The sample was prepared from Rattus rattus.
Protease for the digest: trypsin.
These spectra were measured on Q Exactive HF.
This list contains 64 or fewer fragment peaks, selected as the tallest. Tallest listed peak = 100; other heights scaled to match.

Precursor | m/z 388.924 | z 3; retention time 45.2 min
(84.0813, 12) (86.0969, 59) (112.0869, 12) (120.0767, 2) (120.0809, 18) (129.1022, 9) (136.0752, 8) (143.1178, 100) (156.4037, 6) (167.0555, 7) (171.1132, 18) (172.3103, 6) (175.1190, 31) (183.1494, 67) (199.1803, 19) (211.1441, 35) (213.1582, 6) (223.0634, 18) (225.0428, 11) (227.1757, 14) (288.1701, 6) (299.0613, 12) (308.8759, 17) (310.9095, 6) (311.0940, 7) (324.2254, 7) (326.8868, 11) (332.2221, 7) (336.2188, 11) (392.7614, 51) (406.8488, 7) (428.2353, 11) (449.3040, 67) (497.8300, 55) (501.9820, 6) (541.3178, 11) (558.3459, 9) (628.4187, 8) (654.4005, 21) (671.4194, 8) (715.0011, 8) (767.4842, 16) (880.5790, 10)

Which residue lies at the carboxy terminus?
R = arginine.

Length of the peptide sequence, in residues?
Peptide length = 10 residues.

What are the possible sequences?
1. AVPLLLLNRR - 99%

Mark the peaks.
175.12 = y1, 558.35 = y4, 336.22 = y5²⁺, 392.76 = y6²⁺, 449.30 = y7²⁺, 497.83 = y8²⁺, 332.22 = y8³⁺, 171.11 = b2, 428.24 = y3-NH3, 541.32 = y4-NH3, 654.40 = y5-NH3, 767.48 = y6-NH3, 880.58 = y7-NH3, 143.12 = a2, 183.15 = internal-PL-CO, 199.18 = internal-LL-CO, 211.14 = internal-PL, 227.18 = internal-LL, 324.23 = internal-PLL, 86.10 = imm L/I, 112.09 = imm R-NH3